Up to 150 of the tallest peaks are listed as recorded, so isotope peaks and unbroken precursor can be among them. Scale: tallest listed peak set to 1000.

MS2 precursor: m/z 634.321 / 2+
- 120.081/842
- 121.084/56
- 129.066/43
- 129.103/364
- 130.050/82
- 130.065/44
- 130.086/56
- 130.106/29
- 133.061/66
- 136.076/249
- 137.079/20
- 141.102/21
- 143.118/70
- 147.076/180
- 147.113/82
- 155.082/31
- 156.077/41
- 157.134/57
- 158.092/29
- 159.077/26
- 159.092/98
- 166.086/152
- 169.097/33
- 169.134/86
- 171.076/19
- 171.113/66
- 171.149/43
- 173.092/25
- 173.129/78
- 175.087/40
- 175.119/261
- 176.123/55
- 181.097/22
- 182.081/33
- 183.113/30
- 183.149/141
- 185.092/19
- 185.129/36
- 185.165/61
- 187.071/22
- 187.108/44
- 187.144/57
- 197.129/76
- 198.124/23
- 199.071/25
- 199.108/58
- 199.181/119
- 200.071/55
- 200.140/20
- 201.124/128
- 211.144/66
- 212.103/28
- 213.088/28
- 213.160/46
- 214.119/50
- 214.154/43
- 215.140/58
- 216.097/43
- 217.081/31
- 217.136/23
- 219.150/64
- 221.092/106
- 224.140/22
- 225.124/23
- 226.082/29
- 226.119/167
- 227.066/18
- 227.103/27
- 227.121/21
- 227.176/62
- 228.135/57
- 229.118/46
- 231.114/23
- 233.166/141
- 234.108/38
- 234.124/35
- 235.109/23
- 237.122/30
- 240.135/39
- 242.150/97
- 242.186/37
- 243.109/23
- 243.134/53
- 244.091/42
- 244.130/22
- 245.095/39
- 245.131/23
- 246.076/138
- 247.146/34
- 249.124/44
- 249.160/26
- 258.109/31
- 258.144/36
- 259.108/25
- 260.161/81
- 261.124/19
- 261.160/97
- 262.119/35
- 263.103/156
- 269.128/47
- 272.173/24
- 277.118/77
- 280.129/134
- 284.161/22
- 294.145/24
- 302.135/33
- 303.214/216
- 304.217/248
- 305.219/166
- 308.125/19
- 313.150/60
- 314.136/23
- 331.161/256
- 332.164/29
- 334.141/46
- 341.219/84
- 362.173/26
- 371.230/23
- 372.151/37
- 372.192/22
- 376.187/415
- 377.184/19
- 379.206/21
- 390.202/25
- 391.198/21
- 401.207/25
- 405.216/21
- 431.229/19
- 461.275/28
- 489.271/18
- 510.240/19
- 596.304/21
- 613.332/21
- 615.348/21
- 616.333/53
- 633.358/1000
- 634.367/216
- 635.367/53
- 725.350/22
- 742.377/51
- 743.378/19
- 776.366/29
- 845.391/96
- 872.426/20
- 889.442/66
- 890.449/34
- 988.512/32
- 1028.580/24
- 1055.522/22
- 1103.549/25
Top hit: LKENQEFVNF (prob. 70%)
Neutral mass: 1266.627 Da
Fragment assignments:
m/z 166.086: y1
m/z 280.129: y2
m/z 242.186: b2
m/z 371.230: b3
m/z 613.332: b5
m/z 742.377: b6
m/z 889.442: b7
m/z 988.512: b8
m/z 262.119: y2-H2O
m/z 263.103: y2-NH3
m/z 362.173: y3-NH3
m/z 596.304: b5-NH3
m/z 725.350: b6-NH3
m/z 120.081: imm. F
m/z 121.084: imm. F iso1
m/z 743.378: b6 iso1
m/z 890.449: b7 iso1

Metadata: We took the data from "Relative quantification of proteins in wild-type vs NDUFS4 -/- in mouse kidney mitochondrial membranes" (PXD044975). The sample comes from Mus musculus. The sample: material: kidney mitochondrial membranes; genotype: Ndufs4 knockout (-/-); health: Leigh syndrome model; time: age 4-5 weeks. enzyme=trypsin. Instrument used: Q Exactive HF. Fragmentation used: HCD.